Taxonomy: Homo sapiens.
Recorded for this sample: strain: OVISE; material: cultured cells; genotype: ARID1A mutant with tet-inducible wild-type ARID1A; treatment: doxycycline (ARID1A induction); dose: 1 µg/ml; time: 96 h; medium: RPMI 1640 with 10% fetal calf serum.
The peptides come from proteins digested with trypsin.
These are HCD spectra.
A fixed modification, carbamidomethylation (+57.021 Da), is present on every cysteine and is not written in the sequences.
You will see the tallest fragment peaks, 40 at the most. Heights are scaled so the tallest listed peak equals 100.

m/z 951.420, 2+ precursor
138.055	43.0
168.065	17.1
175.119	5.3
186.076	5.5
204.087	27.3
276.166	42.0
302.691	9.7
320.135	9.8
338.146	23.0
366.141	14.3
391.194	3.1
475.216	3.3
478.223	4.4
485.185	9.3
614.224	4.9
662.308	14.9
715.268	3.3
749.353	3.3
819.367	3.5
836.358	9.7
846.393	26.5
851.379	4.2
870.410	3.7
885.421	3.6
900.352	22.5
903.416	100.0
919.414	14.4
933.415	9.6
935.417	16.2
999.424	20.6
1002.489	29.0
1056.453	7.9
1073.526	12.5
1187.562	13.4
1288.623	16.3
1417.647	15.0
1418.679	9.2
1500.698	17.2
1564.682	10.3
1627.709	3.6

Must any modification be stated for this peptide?
Yes, it is modified: oxidation on M4.

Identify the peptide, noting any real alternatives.
- AEHM[+15.9949]ETNAVGPSPSSDTR [0.99]

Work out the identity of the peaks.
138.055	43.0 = unassigned
168.065	17.1 = unassigned
175.119	5.3 = y1
186.076	5.5 = unassigned
204.087	27.3 = unassigned
276.166	42.0 = y2
302.691	9.7 = unassigned
320.135	9.8 = b3-H2O
338.146	23.0 = b3
366.141	14.3 = unassigned
391.194	3.1 = y3
475.216	3.3 = unassigned
478.223	4.4 = y4
485.185	9.3 = b4
614.224	4.9 = b5
662.308	14.9 = y6
715.268	3.3 = b6
749.353	3.3 = y7
819.367	3.5 = unassigned
836.358	9.7 = b8-CH4SO
846.393	26.5 = y8
851.379	4.2 = y16²⁺
870.410	3.7 = unassigned
885.421	3.6 = y9-H2O
900.352	22.5 = b8
903.416	100.0 = y9
919.414	14.4 = parent-CH4SO²⁺
933.415	9.6 = unassigned
935.417	16.2 = b9-CH4SO
999.424	20.6 = b9
1002.489	29.0 = y10
1056.453	7.9 = b10
1073.526	12.5 = y11
1187.562	13.4 = y12
1288.623	16.3 = y13
1417.647	15.0 = y14
1418.679	9.2 = unassigned
1500.698	17.2 = y15-CH4SO
1564.682	10.3 = y15
1627.709	3.6 = unassigned

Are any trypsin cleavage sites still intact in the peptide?
None.